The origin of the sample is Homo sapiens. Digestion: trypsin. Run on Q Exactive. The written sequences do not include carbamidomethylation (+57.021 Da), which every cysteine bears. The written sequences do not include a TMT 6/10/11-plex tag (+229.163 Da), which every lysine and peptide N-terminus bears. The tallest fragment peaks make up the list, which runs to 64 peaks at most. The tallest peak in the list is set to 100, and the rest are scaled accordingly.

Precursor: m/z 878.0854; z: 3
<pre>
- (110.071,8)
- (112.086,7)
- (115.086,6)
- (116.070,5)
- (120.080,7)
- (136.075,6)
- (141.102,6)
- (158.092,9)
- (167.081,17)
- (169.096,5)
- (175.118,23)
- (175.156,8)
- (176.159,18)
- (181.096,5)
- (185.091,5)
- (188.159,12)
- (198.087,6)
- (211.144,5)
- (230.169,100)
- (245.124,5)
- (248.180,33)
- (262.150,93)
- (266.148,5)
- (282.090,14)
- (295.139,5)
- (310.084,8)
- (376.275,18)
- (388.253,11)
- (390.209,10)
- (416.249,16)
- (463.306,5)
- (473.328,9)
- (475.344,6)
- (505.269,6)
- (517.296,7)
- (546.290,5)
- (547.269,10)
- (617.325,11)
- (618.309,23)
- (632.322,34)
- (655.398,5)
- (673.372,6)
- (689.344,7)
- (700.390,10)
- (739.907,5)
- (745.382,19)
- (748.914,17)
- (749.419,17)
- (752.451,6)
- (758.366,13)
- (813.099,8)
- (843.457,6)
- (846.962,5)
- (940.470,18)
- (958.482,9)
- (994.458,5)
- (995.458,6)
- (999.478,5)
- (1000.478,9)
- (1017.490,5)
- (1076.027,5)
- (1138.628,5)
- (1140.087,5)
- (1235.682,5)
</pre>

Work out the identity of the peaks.
175.118 → y1
262.150 → y2
745.382 → y7
700.390 → y11(2+)
748.914 → y12(2+)
416.249 → b1
517.296 → b2
632.322 → b3
689.344 → b4
158.092 → y1-NH3
245.124 → y2-NH3
739.907 → y12-H2O(2+)
758.366 → b5-H3PO4
388.253 → a1
266.148 → PPA internal
655.398 → PAKE internal
752.451 → PPAKE internal
112.086 → Imm-R-NH3
230.169 → intact tag
749.419 → y12(2+)+i

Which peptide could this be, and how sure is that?
WTDGS[Phospho]LS[Phospho]PPAKEPLASDSR
Confidence in the match: 0.99

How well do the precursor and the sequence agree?
Using the theoretical m/z of 878.0869, one obtains an error of -1.7 ppm.

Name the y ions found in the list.
y1, y2, y7, y11 and y12.